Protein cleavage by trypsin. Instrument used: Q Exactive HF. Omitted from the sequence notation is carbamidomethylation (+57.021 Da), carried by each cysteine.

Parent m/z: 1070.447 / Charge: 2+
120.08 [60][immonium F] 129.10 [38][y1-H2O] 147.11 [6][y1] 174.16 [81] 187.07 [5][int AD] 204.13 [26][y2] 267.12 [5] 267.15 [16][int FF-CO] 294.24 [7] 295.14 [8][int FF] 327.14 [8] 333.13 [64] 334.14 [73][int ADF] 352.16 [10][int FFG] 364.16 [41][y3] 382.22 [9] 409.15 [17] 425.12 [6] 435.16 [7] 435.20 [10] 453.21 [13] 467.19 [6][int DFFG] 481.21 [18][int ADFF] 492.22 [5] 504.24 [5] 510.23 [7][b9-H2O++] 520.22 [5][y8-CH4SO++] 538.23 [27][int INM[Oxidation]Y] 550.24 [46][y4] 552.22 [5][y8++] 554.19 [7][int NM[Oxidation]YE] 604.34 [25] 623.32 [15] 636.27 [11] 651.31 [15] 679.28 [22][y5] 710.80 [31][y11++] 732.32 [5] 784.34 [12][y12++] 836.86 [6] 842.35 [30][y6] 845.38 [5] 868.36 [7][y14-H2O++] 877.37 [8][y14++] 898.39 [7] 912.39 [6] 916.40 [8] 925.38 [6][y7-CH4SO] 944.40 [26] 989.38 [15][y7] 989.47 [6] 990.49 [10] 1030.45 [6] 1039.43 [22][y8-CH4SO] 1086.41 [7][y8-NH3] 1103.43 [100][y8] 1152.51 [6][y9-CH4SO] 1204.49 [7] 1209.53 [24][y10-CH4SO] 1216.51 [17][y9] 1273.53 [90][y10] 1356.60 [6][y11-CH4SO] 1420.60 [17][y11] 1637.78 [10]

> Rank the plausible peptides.
DDRADFFGINM[Oxidation]YEWCGK [near certain]